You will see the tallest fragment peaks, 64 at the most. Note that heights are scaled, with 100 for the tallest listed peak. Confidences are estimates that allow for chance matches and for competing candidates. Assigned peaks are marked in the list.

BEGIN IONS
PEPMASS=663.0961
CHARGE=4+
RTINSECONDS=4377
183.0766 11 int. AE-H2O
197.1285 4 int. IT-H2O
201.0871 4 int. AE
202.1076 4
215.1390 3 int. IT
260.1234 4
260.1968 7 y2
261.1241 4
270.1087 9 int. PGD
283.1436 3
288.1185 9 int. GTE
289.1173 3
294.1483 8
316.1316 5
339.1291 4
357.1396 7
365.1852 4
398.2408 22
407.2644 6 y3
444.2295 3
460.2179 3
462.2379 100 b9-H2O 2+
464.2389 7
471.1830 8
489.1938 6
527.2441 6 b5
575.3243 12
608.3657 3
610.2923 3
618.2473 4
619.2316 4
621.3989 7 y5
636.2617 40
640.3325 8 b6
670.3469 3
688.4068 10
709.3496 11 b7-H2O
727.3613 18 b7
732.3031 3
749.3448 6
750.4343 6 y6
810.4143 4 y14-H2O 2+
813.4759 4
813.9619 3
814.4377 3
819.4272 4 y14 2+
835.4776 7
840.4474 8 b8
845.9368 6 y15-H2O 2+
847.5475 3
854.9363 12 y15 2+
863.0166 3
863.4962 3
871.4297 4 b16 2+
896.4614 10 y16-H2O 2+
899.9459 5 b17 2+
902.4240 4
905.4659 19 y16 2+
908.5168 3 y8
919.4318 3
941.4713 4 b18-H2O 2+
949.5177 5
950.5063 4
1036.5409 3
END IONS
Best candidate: KPGDEISITAERVTEDGTETLFLK [confident]
Molecular formula: C115H189N29O42
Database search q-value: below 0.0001
Observed mass: 2648.355 Da
Residues the ladder does not order: K1-E5, E11-D16, T20-L21, L23-K24

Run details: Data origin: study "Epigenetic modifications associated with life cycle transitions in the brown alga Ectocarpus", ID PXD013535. Sample organism: Ectocarpus siliculosus. Sample details: strain: Ec32; material: histones from isolated nuclei; extract: acid-extracted histones, SDS-PAGE gel band, protease digest. Proteins were proteolysed with trypsin. Fragmentation: HCD; instrument: Q Exactive HF-X.